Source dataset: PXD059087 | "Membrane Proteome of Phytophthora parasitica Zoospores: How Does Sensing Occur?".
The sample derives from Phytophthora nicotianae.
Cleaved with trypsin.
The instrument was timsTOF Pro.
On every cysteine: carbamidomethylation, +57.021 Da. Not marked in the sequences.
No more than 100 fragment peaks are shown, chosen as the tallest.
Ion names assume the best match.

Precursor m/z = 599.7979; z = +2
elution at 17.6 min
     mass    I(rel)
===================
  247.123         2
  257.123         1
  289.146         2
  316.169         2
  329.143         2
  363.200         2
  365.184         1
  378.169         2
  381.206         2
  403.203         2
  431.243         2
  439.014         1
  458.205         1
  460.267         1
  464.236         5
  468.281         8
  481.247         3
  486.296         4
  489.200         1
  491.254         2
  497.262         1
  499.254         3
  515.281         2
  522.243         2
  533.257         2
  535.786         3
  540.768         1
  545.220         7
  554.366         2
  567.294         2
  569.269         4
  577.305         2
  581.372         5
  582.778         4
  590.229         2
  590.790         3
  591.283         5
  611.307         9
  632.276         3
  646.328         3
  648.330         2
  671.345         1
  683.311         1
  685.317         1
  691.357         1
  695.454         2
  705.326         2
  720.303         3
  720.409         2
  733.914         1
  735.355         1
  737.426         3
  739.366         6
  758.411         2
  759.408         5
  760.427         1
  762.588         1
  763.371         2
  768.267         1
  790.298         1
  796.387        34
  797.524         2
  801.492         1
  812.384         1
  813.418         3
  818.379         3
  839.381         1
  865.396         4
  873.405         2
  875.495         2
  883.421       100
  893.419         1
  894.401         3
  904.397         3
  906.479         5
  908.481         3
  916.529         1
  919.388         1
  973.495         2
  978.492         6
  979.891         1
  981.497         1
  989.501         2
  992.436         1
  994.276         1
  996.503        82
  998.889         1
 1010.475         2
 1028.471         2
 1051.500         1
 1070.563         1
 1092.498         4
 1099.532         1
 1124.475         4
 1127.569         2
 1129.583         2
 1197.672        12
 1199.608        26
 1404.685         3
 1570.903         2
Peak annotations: 464.236 y4; 611.307 y5 +F; 739.366 y6 +Q; 796.387 y7 +G; 883.421 y8 +S; 996.503 y9 +L; 316.169 b3 +AML; 403.203 b4 +S; 735.355 b7 +GQF; 978.492 y9-H2O; 590.790 precursor-H2O(2+); 591.283 precursor-NH3(2+); 378.169 int. FTE
Top candidate: AMLSGQFTESK
How sure: very high
Close rivals: none close
Modified residues: none
Molecular formula: C51H83N13O18S
Precursor mass error: +9.4 ppm
Explained intensity: 53%
Bond coverage: 6 of 10
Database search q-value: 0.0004
Protein's organism: Phytophthora nicotianae
Measured neutral mass: 1197.581 Da
Order not shown by the fragments: A1-M2, T8-K11